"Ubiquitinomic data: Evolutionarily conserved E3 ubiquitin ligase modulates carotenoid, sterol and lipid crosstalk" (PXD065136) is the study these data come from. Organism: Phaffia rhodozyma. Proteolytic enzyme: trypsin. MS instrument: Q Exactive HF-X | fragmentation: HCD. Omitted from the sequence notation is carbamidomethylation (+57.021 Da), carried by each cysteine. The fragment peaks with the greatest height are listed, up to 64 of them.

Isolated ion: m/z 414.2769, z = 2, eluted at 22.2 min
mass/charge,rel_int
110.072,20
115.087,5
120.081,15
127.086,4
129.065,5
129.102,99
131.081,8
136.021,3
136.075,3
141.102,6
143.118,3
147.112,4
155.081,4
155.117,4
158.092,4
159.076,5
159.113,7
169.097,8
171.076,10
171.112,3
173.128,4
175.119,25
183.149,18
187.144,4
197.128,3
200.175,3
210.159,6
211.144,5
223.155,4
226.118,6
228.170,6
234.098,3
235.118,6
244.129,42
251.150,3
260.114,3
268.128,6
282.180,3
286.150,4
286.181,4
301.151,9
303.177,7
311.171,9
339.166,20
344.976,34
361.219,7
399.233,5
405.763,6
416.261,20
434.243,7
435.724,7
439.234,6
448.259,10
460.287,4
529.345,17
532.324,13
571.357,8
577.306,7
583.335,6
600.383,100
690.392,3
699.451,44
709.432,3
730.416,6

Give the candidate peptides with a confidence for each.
{"KVAIIGAR": "very high"}

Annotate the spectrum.
y6 600.383
y7 699.451
y1 175.119
y4 416.261
y5 529.345
y3 303.177
p-NH3²⁺ 405.763
b2-H2O 210.159
b2 228.170
b2-NH3 211.144
y4-NH3 399.233
y1-NH3 158.092
y3-NH3 286.150
a2 200.175
b3-NH3 282.180

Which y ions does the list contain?
y1, y3, y4, y5, y6 and y7.

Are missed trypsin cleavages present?
The number of missed sites is 1: after K1.